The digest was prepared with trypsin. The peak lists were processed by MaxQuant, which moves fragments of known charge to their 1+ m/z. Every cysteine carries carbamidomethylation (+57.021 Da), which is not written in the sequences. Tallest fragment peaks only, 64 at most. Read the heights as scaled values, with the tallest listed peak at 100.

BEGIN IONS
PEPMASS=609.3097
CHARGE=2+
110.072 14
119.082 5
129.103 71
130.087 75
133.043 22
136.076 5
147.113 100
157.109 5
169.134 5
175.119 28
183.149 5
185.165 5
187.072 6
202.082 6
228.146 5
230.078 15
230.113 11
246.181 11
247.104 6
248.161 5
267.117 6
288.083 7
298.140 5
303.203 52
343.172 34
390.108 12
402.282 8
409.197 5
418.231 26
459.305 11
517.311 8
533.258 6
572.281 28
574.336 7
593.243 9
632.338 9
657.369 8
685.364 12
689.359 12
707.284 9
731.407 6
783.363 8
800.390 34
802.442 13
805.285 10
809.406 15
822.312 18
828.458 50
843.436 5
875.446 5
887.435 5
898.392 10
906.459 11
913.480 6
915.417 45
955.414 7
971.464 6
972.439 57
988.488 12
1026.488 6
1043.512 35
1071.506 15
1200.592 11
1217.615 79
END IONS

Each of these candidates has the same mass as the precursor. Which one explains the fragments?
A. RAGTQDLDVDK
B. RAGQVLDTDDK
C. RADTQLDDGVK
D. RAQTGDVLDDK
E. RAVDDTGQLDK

The answer is C. The b and y ion matches total 3 for A, 4 for B, 14 for C, 3 for D and 3 for E.

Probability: 0.99
Labelled peaks: 129.103 is y1-H2O, 130.087 is y1-NH3, 147.113 is y1, 187.072 is int(AD), 228.146 is b2, 230.113 is int(TQ), 246.181 is y2, 288.083 is int(DDG), 303.203 is y3, 343.172 is b3, 418.231 is y4, 533.258 is y5, 572.281 is b5, 657.369 is a6, 685.364 is b6, 783.363 is b7-NH3, 800.390 is b7, 875.446 is y8, 898.392 is b8-NH3, 915.417 is b8, 955.414 is b9-NH3, 972.439 is b9, 1043.512 is a10, 1071.506 is b10, 1217.615 is prec